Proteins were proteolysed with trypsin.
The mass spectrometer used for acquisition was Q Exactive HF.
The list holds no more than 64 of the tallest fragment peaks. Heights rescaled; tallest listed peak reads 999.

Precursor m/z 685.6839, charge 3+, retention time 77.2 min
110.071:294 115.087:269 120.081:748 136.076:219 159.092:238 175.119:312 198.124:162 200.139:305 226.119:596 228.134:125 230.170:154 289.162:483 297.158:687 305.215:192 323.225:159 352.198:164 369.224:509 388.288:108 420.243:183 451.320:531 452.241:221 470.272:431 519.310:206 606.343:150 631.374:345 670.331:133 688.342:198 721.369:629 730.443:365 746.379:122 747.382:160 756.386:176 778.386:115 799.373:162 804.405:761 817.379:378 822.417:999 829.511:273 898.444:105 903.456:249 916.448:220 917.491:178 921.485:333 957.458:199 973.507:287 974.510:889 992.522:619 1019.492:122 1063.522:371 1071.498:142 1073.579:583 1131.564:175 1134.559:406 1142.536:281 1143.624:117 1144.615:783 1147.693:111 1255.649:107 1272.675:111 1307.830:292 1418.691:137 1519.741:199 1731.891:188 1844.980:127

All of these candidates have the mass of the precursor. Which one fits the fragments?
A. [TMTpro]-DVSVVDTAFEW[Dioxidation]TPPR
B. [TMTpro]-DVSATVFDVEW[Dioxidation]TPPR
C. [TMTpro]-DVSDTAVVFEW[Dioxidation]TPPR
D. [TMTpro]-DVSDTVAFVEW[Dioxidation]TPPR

Candidate D: [TMTpro]-DVSDTVAFVEW[Dioxidation]TPPR.

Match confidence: fairly confident, 90%
Fragment matches: Imm-F = 120.081, Imm-W = 159.092, y1 = 175.119, tag ion = 305.215, y3-NH3 = 352.198, y3 = 369.224, b1 = 420.243, y4 = 470.272, b2 = 519.310, b3 = 606.343, y5-H2O = 670.331, y5 = 688.342, b4 = 721.369, y6-H2O = 799.373, b5-H2O = 804.405, y6 = 817.379, b5 = 822.417, y7-H2O = 898.444, y7 = 916.448, b6 = 921.485, b7-H2O = 974.510, b7 = 992.522, y8 = 1063.522, y9 = 1134.559